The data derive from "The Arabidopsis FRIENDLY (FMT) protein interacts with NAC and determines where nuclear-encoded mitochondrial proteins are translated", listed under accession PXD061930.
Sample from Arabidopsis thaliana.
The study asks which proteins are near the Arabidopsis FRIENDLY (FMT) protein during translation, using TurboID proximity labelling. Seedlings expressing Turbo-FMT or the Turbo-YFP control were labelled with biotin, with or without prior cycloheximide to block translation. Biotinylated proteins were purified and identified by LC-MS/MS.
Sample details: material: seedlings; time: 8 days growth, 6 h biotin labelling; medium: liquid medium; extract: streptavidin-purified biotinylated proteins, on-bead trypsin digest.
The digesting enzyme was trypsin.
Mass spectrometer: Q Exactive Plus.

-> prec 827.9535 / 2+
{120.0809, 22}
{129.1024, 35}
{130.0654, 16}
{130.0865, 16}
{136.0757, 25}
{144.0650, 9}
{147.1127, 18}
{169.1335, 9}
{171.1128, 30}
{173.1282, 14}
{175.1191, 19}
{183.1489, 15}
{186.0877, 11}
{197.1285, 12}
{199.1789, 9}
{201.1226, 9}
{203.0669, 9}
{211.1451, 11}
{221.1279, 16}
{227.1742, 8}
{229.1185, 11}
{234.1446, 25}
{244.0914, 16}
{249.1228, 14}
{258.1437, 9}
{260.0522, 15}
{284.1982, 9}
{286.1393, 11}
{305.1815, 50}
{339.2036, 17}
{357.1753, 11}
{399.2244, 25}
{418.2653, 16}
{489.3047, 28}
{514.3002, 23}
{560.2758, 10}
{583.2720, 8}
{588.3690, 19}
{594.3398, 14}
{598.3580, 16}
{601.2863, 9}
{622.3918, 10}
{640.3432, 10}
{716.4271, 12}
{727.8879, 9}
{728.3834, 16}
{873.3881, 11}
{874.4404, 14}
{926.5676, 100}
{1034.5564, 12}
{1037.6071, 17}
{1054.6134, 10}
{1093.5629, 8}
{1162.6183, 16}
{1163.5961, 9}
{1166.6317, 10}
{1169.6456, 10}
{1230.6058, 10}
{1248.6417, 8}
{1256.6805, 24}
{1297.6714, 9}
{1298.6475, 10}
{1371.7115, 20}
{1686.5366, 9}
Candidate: LGLDSDQPIQVAIASK (0.99)
Precursor error: -0.8 ppm | Cleavages seen: 13 of 15 | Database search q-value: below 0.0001 | Order not fixed by the main ion series: L1-G2, P8-I9
Assignments: y1 (147.1127) | y2 (234.1446) | y3 (305.1815) | y4 (418.2653) | y5 (489.3047) | y6 (588.3690) | y7 (716.4271) | y9 (926.5676) | y10 (1054.6134) | y11 (1169.6456) | y12 (1256.6805) | y13 (1371.7115) | b2 (171.1128) | b3 (284.1982) | b4 (399.2244) | b6 (601.2863) | y1-H2O (129.1024) | y1-NH3 (130.0865) | y10-NH3 (1037.6071) | b6-H2O (583.2720) | internal PI-CO (183.1489) | internal LD-CO (201.1226) | internal DS (203.0669) | internal PI (211.1451) | internal LD (229.1185) | internal DQ (244.0914) | internal GLD (286.1393) | internal QPI (339.2036) | internal PIQVAI (622.3918)